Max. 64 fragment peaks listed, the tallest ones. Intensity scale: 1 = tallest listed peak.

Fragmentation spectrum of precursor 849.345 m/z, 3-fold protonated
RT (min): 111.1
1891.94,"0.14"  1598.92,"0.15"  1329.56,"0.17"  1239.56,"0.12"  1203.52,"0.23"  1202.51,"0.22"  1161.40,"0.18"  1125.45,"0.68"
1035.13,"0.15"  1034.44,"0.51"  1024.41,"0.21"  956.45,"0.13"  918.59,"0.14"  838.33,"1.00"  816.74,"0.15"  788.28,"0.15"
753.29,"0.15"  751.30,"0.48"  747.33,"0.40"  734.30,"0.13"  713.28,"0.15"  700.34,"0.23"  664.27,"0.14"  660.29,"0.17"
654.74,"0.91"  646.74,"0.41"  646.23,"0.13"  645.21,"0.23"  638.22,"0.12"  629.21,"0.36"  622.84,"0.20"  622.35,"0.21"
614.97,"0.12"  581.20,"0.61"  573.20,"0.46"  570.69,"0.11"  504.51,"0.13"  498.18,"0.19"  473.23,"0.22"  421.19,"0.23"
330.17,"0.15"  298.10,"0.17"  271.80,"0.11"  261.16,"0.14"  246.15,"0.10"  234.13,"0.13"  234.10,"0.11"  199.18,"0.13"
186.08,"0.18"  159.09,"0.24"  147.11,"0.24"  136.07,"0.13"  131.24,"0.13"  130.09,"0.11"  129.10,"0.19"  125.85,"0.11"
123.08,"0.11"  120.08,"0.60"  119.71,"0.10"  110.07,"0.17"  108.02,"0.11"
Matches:
- HC[+57.0215]AEM[+15.9949]SSNNNFLTWSSNEC[+57.0215]NK (very strong)
Molecular formula: C102H152N32O39S3
Calculated monoisotopic mass: 2545.0057 Da
From protein: Regenerating islet-derived protein 4 (REG4, Q9BYZ8)
Organism: Homo sapiens
Order not shown by the fragments: H1-C2, A3-E4, S6-N10, N17-E18
Matched peaks:
1891.94,"0.14" [?]  1598.92,"0.15" [?]  1329.56,"0.17" [?]  1239.56,"0.12" [?]  1203.52,"0.23" [?]  1202.51,"0.22" [?]  1161.40,"0.18" [b10]  1125.45,"0.68" [y9]
1035.13,"0.15" [?]  1034.44,"0.51" [?]  1024.41,"0.21" [y8]  956.45,"0.13" [?]  918.59,"0.14" [?]  838.33,"1.00" [y7]  816.74,"0.15" [?]  788.28,"0.15" [?]
753.29,"0.15" [b13-NH3²⁺]  751.30,"0.48" [y6]  747.33,"0.40" [?]  734.30,"0.13" [?]  713.28,"0.15" [?]  700.34,"0.23" [?]  664.27,"0.14" [y5]  660.29,"0.17" [?]
654.74,"0.91" [b11²⁺]  646.74,"0.41" [?]  646.23,"0.13" [b11-NH3²⁺]  645.21,"0.23" [b5]  638.22,"0.12" [?]  629.21,"0.36" [?]  622.84,"0.20" [?]  622.35,"0.21" [?]
614.97,"0.12" [?]  581.20,"0.61" [b10²⁺]  573.20,"0.46" [?]  570.69,"0.11" [?]  504.51,"0.13" [?]  498.18,"0.19" [b4]  473.23,"0.22" [?]  421.19,"0.23" [y3]
330.17,"0.15" [?]  298.10,"0.17" [b2]  271.80,"0.11" [?]  261.16,"0.14" [y2]  246.15,"0.10" [?]  234.13,"0.13" [?]  234.10,"0.11" [?]  199.18,"0.13" [?]
186.08,"0.18" [?]  159.09,"0.24" [immonium W]  147.11,"0.24" [y1]  136.07,"0.13" [?]  131.24,"0.13" [?]  130.09,"0.11" [y1-NH3]  129.10,"0.19" [y1-H2O]  125.85,"0.11" [?]
123.08,"0.11" [?]  120.08,"0.60" [immonium F]  119.71,"0.10" [?]  110.07,"0.17" [immonium H]  108.02,"0.11" [?]

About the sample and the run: Organism of origin: Homo sapiens. Sample details: material: colorectal tissue, microdissected cells (FFPE); clinical group: adenoma. Cleaved with trypsin. The experiment used HCD for fragmentation.